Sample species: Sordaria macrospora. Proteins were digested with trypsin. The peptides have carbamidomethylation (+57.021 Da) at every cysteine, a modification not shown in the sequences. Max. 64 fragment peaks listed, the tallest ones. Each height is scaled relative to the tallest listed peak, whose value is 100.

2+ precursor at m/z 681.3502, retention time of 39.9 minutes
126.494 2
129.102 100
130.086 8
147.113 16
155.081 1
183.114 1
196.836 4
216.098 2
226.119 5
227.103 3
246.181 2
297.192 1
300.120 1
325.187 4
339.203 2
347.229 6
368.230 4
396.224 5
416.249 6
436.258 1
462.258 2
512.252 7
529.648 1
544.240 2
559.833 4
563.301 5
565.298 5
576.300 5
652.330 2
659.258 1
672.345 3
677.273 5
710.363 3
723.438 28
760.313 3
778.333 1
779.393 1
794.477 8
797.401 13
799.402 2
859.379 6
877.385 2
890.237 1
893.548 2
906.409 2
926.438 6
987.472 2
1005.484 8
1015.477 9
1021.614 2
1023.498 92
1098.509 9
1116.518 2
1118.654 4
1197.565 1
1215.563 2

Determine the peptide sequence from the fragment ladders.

The precursor's neutral mass is 1360.686 Da, given m/z 681.3502 and charge 2+.

y series, C-terminal residue first, counted from water plus a proton (19.018):
y1 147.113: +128.095 = K
y2 246.181: +99.068 = V
y3 347.229: +101.048 = T
y4 462.258: +115.029 = D
y5 563.301: +101.043 = T
y6 710.363: +147.062 = F
y7 797.401: +87.038 = S
y8 926.438: +129.037 = E
y9 1023.498: +97.060 = P
Difference between MH+ and the last y ion: 338.20 = a gap of unknown composition

We read the b series from the N-terminus, starting from a proton (1.007):
b? 339.203: +338.196 = a gap of unknown composition
b? 436.258: +97.055 = P
b? 565.298: +129.040 = E
b? 652.330: +87.032 = S
b? 799.402: +147.072 = F
b? 1015.477: +216.075 = perhaps D + T, or E + S (order unknown)
b? 1116.518: +101.041 = T
Spacing between the final b ion and MH+ minus water: 227.16 = perhaps K + V (order unknown)

Partial sequence: (338.196 Da)PESFTDTVK.

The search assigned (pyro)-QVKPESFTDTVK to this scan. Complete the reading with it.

- (pyro)-QVK: calculated 338.195, observed 338.196
Whole peptide: calculated 1360.687 Da, measured 1360.686.

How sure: 0.99
Fragment ions: 129.10 = y1-H2O; 130.09 = y1-NH3; 147.11 = y1; 183.11 = a2; 227.10 = int. PE; 246.18 = y2; 339.20 = b3; 347.23 = y3; 436.26 = b4; 462.26 = y4; 512.25 = y9^2; 563.30 = y5; 565.30 = b5; 576.30 = y10^2; 652.33 = b6; 672.35 = precursor-H2O^2; 677.27 = int. PESFTD; 710.36 = y6; 779.39 = y7-H2O; 797.40 = y7; 799.40 = b7; 926.44 = y8; 987.47 = a9; 1005.48 = y9-H2O; 1015.48 = b9; 1023.50 = y9; 1098.51 = b10-H2O; 1116.52 = b10; 1197.57 = b11-H2O